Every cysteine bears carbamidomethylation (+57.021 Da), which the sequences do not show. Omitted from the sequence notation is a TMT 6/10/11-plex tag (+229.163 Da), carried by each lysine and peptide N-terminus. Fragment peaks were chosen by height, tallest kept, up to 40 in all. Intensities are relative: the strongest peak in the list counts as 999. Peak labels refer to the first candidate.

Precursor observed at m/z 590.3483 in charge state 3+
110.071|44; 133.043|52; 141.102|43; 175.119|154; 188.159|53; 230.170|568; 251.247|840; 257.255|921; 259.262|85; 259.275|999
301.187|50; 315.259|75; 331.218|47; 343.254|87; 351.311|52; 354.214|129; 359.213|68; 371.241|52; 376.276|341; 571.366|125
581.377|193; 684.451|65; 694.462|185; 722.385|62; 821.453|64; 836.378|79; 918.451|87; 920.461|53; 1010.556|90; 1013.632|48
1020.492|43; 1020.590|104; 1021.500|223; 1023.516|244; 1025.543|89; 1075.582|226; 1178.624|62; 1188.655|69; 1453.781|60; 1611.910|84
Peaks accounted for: y1 (175.119), y3 (371.241), y5 (581.377), y6 (694.462), y9 (1010.556), b6 (1075.582), b7 (1188.655), y3-NH3 (354.214), intact tag (230.170)
Peptide candidates:
1. KGDNSDIPLPVR (prob. 0.90)
Chemical formula: C72[13C]8H135N19[15N]2O23
Theoretical neutral mass: 1768.0249 Da
Share of listed intensity explained: 24%
From protein: E3 ubiquitin-protein ligase CBL (MGAL_10B064569, A0A8B6DER6)
Position in protein: 648-659
Species: Mytilus galloprovincialis
Measured neutral mass: 1768.023 Da
Order not shown by the fragments: K1-D3, N4-D6, P8-L9, P10-V11

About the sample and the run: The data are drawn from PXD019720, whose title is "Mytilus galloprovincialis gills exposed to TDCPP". The sample analysed here came from Mytilus galloprovincialis. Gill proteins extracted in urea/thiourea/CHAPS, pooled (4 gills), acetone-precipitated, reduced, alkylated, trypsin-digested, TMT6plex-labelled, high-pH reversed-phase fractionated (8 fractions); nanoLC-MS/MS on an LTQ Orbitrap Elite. Digestion enzyme: trypsin. The measurements were made on LTQ Orbitrap Elite.